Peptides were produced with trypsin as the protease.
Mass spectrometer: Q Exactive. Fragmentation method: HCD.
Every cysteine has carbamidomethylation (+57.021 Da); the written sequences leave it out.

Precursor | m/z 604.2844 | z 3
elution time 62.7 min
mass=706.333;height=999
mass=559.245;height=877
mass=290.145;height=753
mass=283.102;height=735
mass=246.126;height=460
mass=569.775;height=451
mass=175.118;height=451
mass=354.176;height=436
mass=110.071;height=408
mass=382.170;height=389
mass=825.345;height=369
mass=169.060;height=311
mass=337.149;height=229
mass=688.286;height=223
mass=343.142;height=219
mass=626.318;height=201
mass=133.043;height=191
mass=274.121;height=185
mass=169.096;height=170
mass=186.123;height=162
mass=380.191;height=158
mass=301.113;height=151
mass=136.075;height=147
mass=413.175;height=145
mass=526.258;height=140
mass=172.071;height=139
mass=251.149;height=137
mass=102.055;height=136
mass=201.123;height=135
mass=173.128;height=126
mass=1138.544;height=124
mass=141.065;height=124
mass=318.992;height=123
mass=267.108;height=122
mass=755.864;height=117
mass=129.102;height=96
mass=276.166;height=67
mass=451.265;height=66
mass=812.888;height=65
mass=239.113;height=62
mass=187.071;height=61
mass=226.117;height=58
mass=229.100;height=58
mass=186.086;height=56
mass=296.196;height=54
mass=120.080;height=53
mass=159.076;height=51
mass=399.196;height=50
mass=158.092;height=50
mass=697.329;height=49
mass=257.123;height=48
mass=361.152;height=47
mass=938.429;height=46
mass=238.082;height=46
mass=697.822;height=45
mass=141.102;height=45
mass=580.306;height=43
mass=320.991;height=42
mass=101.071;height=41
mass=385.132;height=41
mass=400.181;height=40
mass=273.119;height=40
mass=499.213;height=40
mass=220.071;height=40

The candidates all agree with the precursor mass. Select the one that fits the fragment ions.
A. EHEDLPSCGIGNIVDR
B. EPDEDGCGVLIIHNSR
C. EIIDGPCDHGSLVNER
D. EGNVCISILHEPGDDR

D
b and y ions matched: 3 for A, 1 for B, 2 for C and 17 for D.

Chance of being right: 99%
Annotation: 102.055 (a1), 110.071 (imm H), 133.043 (imm C(cam)), 158.092 (y1-NH3), 159.076 (a2), 169.060 (b2-H2O), 172.071 (int. GN), 173.128 (int. IS-CO), 175.118 (y1), 187.071 (b2), 201.123 (int. IS), 239.113 (int. HE-CO), 246.126 (int. CI-CO), 251.149 (int. LH), 267.108 (int. HE), 273.119 (a3), 274.121 (int. CI), 283.102 (b3-H2O), 290.145 (y2), 301.113 (b3), 343.142 (int. CIS-H2O), 361.152 (int. CIS), 380.191 (int. LHE), 382.170 (b4-H2O), 385.132 (int. PGDD), 400.181 (b4), 413.175 (y7²⁺), 451.265 (int. SILH), 526.258 (y9²⁺), 559.245 (y5), 569.775 (y10²⁺), 626.318 (y11²⁺), 688.286 (y6), 697.329 (y12-H2O²⁺), 697.822 (y12-NH3²⁺), 706.333 (y12²⁺), 755.864 (y13²⁺), 812.888 (y14²⁺), 825.345 (y7), 938.429 (y8), 1138.544 (y10)